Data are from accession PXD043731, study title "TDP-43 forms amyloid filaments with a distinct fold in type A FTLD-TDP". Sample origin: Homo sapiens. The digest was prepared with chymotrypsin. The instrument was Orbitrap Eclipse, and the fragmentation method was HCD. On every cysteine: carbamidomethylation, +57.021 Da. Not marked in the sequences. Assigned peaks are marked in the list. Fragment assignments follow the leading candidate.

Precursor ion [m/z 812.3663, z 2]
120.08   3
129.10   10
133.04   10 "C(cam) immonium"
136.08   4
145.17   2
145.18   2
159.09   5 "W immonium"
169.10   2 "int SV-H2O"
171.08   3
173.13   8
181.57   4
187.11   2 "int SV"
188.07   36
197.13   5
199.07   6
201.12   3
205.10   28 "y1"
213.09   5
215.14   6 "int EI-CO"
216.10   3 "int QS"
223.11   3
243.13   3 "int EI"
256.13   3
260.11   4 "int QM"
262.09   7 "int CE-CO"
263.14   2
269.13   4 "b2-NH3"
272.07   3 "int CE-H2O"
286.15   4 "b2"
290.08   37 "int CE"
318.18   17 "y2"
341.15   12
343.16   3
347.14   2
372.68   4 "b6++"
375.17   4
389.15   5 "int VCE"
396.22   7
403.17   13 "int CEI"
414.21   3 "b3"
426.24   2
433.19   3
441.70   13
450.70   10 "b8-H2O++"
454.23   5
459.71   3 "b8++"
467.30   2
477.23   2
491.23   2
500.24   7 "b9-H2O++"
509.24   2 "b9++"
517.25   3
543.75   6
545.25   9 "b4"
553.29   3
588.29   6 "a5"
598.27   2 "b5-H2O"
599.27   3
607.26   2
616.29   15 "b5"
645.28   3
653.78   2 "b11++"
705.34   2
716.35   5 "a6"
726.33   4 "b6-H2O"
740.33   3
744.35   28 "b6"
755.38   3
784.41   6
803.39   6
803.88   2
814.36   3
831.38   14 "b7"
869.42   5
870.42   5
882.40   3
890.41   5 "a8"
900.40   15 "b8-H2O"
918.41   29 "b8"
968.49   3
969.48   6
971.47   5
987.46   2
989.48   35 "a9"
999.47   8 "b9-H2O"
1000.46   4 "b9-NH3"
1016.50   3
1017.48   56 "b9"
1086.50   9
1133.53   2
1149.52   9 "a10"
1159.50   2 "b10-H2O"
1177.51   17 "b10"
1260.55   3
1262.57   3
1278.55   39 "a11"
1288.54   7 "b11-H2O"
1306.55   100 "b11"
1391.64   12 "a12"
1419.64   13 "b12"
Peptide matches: {"ERQMAQSSVCEIW": "99%"}
Mods: only the fixed ones; Precursor mass error: -0.0 ppm; Explained intensity: 71%; Cleavages seen: 11 of 12; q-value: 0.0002; Taxon: Homo sapiens; Measured neutral mass: 1622.718 Da; Order taken from the database: E1-R2